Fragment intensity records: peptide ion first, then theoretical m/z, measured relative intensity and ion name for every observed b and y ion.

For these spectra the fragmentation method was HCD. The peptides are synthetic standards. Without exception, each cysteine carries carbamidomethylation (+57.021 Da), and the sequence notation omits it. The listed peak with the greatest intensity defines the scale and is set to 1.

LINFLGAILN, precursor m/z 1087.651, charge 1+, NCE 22
[488.287]=0.21[b4] [600.372]=0.07[y6]
[601.371]=0.22[b5] [658.392]=0.06[b6]
[729.429]=0.74[b7] [842.513]=1.00[b8]
[955.598]=0.52[b9]

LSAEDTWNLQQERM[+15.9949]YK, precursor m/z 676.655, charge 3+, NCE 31
[147.113]=0.31[y1] [201.123]=1.00[b2]
[272.160]=0.08[b3] [310.176]=0.23[y2]
[401.203]=0.05[b4] [435.711]=0.03[y6 2+]
[457.212]=0.11[y3] [499.740]=0.05[y7 2+]
[556.282]=0.12[y8 2+] [613.313]=0.55[y4]
[617.278]=0.02[b6] [706.343]=0.35[y10 2+]
[742.355]=0.19[y5] [756.867]=0.57[y11 2+]
[803.357]=0.01[b7] [814.380]=0.55[y12 2+]
[870.414]=0.45[y6] [878.902]=0.40[y13 2+]
[914.420]=0.55[y14 2+] [941.425]=0.04[b15 2+]
[957.936]=0.63[y15 2+] [998.472]=0.33[y7]
[1111.556]=0.19[y8] [1225.599]=0.21[y9]
[1411.679]=0.07[y10] [1627.753]=0.02[y12]

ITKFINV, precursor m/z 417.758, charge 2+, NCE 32
[118.086]=0.49[y1] [215.139]=0.46[b2]
[232.129]=0.56[y2] [343.234]=0.18[b3]
[345.213]=0.15[y3] [490.302]=1.00[b4]
[492.282]=0.11[y4] [603.386]=0.23[b5]
[620.377]=0.59[y5] [717.429]=0.10[b6]
[721.424]=0.83[y6]

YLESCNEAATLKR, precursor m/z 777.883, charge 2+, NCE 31
[175.119]=0.29[y1] [277.155]=0.76[b2]
[303.214]=0.13[y2] [406.197]=0.22[b3]
[416.298]=0.13[y3] [493.229]=0.06[b4]
[517.346]=0.25[y4] [531.772]=0.13[y9 2+]
[575.288]=0.43[y10 2+] [588.383]=0.31[y5]
[639.809]=0.59[y11 2+] [659.420]=0.51[y6]
[696.351]=0.32[y12 2+] [767.303]=0.01[b6]
[788.462]=0.28[y7] [896.345]=0.04[b7]
[902.505]=0.51[y8] [1062.536]=0.46[y9]
[1149.568]=1.00[y10] [1278.611]=0.81[y11]
[1391.695]=0.04[y12]

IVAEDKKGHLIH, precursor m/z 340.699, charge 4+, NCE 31
[156.077]=1.00[y1] [213.160]=0.04[b2]
[260.156]=0.04[y4 2+] [269.161]=0.15[y2]
[278.177]=0.01[y7 3+] [288.666]=0.02[y5 2+]
[316.519]=0.04[y8 3+] [352.714]=0.05[y6 2+]
[382.245]=0.06[y3] [383.212]=0.14[y10 3+]
[416.235]=0.03[y11 3+] [416.761]=0.14[y7 2+]
[474.275]=0.15[y8 2+] [519.304]=0.03[y4]
[538.796]=0.10[y9 2+] [574.315]=0.23[y10 2+]
[576.325]=0.12[y5] [704.420]=0.09[y6]
[832.515]=0.01[y7] [947.542]=0.02[y8]

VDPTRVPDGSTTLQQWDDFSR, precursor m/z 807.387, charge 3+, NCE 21
[175.119]=0.09[y1] [215.103]=0.28[b2]
[262.151]=0.17[y2] [409.219]=0.12[y3]
[413.180]=0.03[y6 2+] [477.209]=0.13[y7 2+]
[512.757]=0.02[b10 2+] [524.246]=0.18[y4]
[541.239]=0.27[y8 2+] [563.280]=0.12[b11 2+]
[569.304]=0.09[b5] [597.781]=0.15[y9 2+]
[613.804]=0.32[b12 2+] [639.273]=0.54[y5]
[648.304]=0.15[y10 2+] [668.373]=0.26[b6]
[670.346]=0.39[b13 2+] [698.828]=0.06[y11 2+]
[734.376]=0.62[b14 2+] [742.344]=0.01[y12 2+]
[770.855]=0.04[y13 2+] [798.405]=0.84[b15 2+]
[825.353]=1.00[y6] [876.895]=0.17[y15 2+]
[880.452]=0.05[b8] [891.444]=0.21[b16 2+]
[926.429]=0.04[y16 2+] [948.958]=0.07[b17 2+]
[953.411]=0.72[y7] [1004.480]=0.02[y17 2+]
[1006.471]=0.05[b18 2+] [1024.506]=0.08[b10]
[1055.003]=0.02[y18 2+] [1080.006]=0.05[b19 2+]
[1081.470]=0.68[y8] [1103.530]=0.35[y19 2+]
[1123.522]=0.03[b20 2+] [1125.553]=0.13[b11]
[1161.043]=0.02[y20 2+] [1194.554]=0.14[y9]
[1226.601]=0.11[b12] [1295.601]=0.06[y10]
[1339.685]=0.14[b13] [1396.649]=0.01[y11]
[1467.744]=0.07[b14]